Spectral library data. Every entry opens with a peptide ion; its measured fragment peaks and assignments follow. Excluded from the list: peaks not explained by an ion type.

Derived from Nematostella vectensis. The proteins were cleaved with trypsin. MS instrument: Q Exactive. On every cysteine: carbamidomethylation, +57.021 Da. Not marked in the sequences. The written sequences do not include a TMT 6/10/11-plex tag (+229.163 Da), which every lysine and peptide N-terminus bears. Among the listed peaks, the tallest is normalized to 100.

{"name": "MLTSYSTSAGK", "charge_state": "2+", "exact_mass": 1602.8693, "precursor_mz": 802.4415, "mass_to_charge": [136.076,230.170,333.215,361.210,376.275,433.296,446.299,474.294,504.333,547.342,575.342,591.365,662.373,692.412,779.443,793.438,797.440,807.426,825.436,912.462,942.509,995.506,1013.515,1029.538,1100.539,1130.586,1153.567,1171.577,1228.607,1243.668], "h": [6,100,14,34,19,22,7,20,11,5,14,12,11,9,19,9,5,4,7,9,12,3,4,14,5,17,3,4,4,12], "assignment": ["imm(Y)","intact tag","a1","b1","y1","y2","a2","b2","y3","a3","b3","y4","b4","y5","y6","p-H2O 2+","a5","b5-H2O","b5","b6","y7","b7-H2O","b7","y8","b8","y9","b9-H2O","b9","b10","y10"]}
P(correct): 99%